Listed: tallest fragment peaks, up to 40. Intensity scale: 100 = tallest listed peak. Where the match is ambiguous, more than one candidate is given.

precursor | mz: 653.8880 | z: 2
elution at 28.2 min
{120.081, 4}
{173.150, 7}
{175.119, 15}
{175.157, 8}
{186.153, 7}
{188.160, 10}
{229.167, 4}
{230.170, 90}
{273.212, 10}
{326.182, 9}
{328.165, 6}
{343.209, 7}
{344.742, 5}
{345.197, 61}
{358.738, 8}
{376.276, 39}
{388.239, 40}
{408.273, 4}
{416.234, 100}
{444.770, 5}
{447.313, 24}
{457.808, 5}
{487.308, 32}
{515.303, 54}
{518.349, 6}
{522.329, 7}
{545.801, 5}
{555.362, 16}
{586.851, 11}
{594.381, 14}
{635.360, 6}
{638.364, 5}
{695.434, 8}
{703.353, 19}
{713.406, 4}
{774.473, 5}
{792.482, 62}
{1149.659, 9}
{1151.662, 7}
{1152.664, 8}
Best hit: [TMT6plex]-DAVPTFAK[TMT6plex]
Probability correct: 99%
Other candidates: -
Mods: a TMT 6/10/11-plex tag on the N-terminus and a TMT 6/10/11-plex tag on K8; Molecular formula: C55[13C]8H101N11[15N]2O16; Precursor mass error: -6.4 ppm; Intensity explained: 72%; Source protein: Coactosin-like protein (cotl1, Q6PFT7); Protein positions: 103-110; Species: Danio rerio; Precursor neutral mass: 1305.761 Da
Peak assignments: 120.08 is immonium F | 230.17 is intact tag | 345.20 is b1 | 376.28 is y1 | 388.24 is a2 | 416.23 is b2 | 447.31 is y2 | 487.31 is a3 | 515.30 is b3 | 594.38 is y3 | 695.43 is y4 | 713.41 is b5 | 774.47 is y5-H2O | 792.48 is y5

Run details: Source species: Danio rerio. Sample details: material: testis; time: 21 days exposure. Cleavage enzyme: trypsin. The spectra were recorded on Q Exactive.